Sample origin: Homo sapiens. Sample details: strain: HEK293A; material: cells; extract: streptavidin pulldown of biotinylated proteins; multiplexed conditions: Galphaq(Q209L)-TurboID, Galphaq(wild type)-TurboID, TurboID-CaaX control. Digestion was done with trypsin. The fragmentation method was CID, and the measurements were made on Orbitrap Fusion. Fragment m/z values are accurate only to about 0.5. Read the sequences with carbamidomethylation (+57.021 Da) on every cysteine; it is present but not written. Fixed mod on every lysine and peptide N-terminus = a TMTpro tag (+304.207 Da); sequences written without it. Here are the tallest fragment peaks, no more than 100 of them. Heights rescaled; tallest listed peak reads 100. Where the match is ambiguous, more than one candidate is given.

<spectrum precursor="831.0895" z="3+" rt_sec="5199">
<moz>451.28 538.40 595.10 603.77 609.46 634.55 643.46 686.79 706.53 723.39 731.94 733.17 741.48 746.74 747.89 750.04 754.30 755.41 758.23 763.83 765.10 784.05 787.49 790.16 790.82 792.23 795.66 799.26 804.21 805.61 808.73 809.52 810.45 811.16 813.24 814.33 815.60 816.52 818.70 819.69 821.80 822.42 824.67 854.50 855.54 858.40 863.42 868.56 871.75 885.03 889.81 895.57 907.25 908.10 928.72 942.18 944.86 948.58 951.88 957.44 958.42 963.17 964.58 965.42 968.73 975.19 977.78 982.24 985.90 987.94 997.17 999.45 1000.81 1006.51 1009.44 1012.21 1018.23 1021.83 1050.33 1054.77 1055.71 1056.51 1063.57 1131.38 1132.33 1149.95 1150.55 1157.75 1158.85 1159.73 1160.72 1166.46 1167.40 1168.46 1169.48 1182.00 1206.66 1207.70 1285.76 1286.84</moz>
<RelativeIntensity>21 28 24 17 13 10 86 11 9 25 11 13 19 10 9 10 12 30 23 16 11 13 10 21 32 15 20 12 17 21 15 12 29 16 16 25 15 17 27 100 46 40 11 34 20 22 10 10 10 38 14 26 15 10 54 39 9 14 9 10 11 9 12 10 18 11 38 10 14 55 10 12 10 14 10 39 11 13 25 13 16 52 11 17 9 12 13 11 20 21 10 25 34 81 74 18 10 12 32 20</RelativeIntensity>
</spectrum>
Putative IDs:
#1 RAETFGGFDSHQMNASK - 99%
Mods: only the fixed ones | Calculated mass: 2490.2571 Da | Cleavages seen: 8 of 16 | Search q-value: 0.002 | Taxon: Homo sapiens | Neutral mass: 2490.247 Da
Labelled peaks: y1 451.28 | y2 538.40 | y8²⁺ 603.77 | y3 609.46 | b9²⁺ 643.46 | y4 723.39 | b11²⁺ 755.41 | y12²⁺ 792.23 | b12²⁺ 819.69 | y5 854.50 | y5 M+1 855.54 | b13²⁺ 885.03 | b14²⁺ 942.18 | b6-H2O 948.58 | b15²⁺ 977.78 | b16-H2O²⁺ 1012.21 | y8 1206.66 | b9 1285.76 | b9 M+1 1286.84